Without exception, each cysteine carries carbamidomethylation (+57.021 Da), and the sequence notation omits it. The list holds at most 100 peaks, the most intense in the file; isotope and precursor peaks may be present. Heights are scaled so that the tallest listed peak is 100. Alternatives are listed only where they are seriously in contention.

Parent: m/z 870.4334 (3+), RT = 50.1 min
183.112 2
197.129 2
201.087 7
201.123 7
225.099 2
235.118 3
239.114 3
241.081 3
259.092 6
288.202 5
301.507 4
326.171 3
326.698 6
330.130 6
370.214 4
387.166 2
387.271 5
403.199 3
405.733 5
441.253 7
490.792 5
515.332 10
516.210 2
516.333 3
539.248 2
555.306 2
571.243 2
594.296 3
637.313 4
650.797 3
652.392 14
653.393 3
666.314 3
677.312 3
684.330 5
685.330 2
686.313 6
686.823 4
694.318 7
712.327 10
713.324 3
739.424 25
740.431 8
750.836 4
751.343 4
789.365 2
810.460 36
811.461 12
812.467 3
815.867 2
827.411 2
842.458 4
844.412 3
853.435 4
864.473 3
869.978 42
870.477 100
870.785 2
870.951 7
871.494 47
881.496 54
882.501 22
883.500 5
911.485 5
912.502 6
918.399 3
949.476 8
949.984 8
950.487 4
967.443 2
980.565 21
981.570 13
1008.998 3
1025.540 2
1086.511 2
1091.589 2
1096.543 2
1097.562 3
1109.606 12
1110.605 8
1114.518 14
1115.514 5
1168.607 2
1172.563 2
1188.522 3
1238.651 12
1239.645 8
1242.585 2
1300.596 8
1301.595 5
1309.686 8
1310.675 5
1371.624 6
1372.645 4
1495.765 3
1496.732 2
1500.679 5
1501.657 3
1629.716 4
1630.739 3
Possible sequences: unassigned
Measured neutral mass: 2608.278 Da

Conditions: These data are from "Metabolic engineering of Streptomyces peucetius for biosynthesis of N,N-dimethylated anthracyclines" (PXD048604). Sample species: Streptomyces peucetius subsp. caesius. The digest was prepared with trypsin. Tandem mass spectra were obtained on Q Exactive HF by means of HCD fragmentation.